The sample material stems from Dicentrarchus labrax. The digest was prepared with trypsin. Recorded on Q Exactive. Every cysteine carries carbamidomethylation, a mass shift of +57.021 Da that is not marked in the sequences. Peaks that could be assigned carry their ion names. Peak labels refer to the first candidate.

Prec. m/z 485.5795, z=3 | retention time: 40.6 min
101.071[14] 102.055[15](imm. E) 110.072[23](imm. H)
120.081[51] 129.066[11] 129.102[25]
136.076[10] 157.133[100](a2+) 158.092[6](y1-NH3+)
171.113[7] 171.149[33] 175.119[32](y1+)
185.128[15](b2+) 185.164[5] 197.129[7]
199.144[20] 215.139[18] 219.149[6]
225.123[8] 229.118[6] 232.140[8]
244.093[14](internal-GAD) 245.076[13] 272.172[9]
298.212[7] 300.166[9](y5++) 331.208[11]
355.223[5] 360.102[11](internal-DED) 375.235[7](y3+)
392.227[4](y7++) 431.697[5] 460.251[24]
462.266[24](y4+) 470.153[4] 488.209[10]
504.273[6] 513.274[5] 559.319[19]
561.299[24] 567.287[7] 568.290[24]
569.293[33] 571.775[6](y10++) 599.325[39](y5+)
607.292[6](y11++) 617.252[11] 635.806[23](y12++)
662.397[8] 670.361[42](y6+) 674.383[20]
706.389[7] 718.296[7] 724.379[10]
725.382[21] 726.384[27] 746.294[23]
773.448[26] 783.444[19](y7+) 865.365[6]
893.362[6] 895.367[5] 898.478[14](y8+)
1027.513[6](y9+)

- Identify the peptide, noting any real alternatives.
  AIGADEDLAHSSIR
Estimated confidence: 0.99

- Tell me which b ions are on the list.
  b2.